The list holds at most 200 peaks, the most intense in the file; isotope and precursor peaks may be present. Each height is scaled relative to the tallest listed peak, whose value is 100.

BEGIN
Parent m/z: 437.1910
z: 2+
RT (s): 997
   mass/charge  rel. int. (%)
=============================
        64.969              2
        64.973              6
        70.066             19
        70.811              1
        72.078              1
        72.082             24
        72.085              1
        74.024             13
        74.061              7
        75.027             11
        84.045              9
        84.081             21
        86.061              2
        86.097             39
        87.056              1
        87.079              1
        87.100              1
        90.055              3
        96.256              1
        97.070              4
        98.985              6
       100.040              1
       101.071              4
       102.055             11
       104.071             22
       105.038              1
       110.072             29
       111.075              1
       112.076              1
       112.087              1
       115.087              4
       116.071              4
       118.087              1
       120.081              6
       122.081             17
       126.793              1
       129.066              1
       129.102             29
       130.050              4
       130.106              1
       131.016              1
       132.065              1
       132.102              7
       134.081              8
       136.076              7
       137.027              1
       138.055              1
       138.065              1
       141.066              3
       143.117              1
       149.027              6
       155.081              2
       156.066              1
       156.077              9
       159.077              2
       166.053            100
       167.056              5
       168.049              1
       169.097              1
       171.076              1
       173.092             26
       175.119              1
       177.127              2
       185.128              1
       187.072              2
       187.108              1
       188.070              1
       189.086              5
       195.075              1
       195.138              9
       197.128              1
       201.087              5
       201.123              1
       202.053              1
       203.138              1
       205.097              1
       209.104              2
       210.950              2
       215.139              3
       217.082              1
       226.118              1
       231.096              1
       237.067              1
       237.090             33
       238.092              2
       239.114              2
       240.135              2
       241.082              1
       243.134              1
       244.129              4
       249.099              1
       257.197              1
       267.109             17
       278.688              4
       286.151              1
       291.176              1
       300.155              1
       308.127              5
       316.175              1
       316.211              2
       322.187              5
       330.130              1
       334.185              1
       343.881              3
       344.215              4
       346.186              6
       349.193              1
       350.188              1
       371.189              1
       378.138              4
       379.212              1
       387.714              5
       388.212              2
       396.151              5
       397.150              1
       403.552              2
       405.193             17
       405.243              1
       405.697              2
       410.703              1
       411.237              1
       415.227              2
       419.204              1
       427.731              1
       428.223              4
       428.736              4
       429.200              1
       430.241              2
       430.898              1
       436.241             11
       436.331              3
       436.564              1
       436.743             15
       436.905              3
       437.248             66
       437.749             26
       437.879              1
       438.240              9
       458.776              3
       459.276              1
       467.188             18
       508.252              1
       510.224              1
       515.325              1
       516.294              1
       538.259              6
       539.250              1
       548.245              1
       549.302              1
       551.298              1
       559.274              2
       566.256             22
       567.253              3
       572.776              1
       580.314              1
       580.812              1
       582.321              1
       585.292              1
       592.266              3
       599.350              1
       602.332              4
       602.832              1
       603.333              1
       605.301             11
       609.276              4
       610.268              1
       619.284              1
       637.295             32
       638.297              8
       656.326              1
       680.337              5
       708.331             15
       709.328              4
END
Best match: HEEAVAAM[Oxidation]
Probability: 0.99
Modifications: oxidation on M8
Formula: C35H56N10O14S
Precursor error: -2.7 ppm
Protein: Heterogeneous nuclear ribonucleoprotein F (HNRNPF, P52597)
Protein positions: 338-345
Marked peaks: imm V at 72.082 | imm E-18 at 84.045 | imm E at 102.055 | imm H at 110.072 | imm H isotope at 111.075 | y_1 at 166.053 | y_1 isotope at 167.056 | y_2-64 at 173.092 | y_2 at 237.090 | y_2 isotope at 238.092 | a_2 at 239.114 | y_3-64 at 244.129 | b_2-18 at 249.099 | b_2 at 267.109 | internal EAV at 300.155 | y_3 at 308.127 | internal EEA at 330.130 | b_3-18 at 378.138 | b_3 at 396.151 | b_3 isotope at 397.150 | prec-64(2+) at 405.193 | prec-64(2+) isotope at 405.697 | internal EEAV at 429.200 | b_4 at 467.188 | a_5 at 538.259 | b_5-18 at 548.245 | b_5 at 566.256 | b_6-18 at 619.284 | b_6 at 637.295 | b_6 isotope at 638.297 | a_7 at 680.337 | b_7 at 708.331 | b_7 isotope at 709.328

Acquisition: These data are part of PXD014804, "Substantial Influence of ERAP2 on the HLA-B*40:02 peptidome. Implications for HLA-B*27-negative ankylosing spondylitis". The sample originates from Homo sapiens. The sample: strain: HMy2.C1R transfected with HLA-B*40:02; material: B lymphoblastoid cells; extract: HLA class I-bound peptides (W6/32 immunoaffinity, acid elution). Proteolytic digestion was not part of the sample preparation. Note that the data were acquired on Q Exactive with HCD fragmentation.